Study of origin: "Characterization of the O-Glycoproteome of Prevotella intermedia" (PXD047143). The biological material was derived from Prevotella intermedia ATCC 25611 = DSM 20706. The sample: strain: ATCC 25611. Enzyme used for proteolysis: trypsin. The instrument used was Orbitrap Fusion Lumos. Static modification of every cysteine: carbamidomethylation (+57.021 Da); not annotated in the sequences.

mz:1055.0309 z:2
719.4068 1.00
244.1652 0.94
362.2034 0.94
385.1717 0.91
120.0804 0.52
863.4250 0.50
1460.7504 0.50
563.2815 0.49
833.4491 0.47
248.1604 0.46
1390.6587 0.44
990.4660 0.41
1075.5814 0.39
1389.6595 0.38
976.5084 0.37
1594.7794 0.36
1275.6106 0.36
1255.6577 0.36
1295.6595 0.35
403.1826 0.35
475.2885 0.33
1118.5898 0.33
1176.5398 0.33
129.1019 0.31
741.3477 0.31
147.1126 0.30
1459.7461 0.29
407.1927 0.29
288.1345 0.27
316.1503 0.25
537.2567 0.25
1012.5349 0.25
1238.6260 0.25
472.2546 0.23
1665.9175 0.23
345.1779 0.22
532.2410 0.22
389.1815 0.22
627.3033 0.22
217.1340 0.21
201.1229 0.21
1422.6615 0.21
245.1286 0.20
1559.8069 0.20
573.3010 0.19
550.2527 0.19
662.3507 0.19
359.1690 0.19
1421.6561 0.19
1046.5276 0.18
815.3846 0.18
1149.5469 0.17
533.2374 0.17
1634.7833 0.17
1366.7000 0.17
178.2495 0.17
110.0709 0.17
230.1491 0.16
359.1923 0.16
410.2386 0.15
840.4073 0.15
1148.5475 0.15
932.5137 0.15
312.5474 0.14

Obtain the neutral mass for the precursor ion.
2108.047 Da, found by subtracting 1.00728 from the m/z and multiplying the difference by 2.

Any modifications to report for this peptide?
Yes, record methylation on E5.

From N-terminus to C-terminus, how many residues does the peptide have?
Number of residues: 18.

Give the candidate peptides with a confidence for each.
GTFTE(+14.02)VGFHWVDPFINTK
Match probability: 90%

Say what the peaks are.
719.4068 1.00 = y6
244.1652 0.94 = none
362.2034 0.94 = y3
385.1717 0.91 = none
120.0804 0.52 = immonium F
863.4250 0.50 = none
1460.7504 0.50 = y12
563.2815 0.49 = none
833.4491 0.47 = none
248.1604 0.46 = y2
1390.6587 0.44 = b12
990.4660 0.41 = b9
1075.5814 0.39 = none
1389.6595 0.38 = none
976.5084 0.37 = none
1594.7794 0.36 = none
1275.6106 0.36 = b11
1255.6577 0.36 = none
1295.6595 0.35 = none
403.1826 0.35 = none
475.2885 0.33 = y4
1118.5898 0.33 = none
1176.5398 0.33 = b10
129.1019 0.31 = y1-18
741.3477 0.31 = none
147.1126 0.30 = y1
1459.7461 0.29 = none
407.1927 0.29 = b4
288.1345 0.27 = b3-18
316.1503 0.25 = none
537.2567 0.25 = none
1012.5349 0.25 = none
1238.6260 0.25 = y10-18
472.2546 0.23 = internal PFIN
1665.9175 0.23 = none
345.1779 0.22 = y3-17
532.2410 0.22 = b5-18
389.1815 0.22 = b4-18
627.3033 0.22 = none
217.1340 0.21 = internal PF-28
201.1229 0.21 = none
1422.6615 0.21 = none
245.1286 0.20 = internal PF
1559.8069 0.20 = y13
573.3010 0.19 = internal PFINT
550.2527 0.19 = b5
662.3507 0.19 = none
359.1690 0.19 = none
1421.6561 0.19 = none
1046.5276 0.18 = precursor-17^2+
815.3846 0.18 = none
1149.5469 0.17 = a10 iso1
533.2374 0.17 = none
1634.7833 0.17 = b14
1366.7000 0.17 = none
178.2495 0.17 = none
110.0709 0.17 = immonium H
230.1491 0.16 = y2-18
359.1923 0.16 = none
410.2386 0.15 = none
840.4073 0.15 = none
1148.5475 0.15 = a10
932.5137 0.15 = none
312.5474 0.14 = none

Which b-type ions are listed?
b4, b5, b9, b10, b11, b12 and b14.

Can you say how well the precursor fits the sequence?
Theoretical m/z 1055.0256; mass error +5.0 ppm.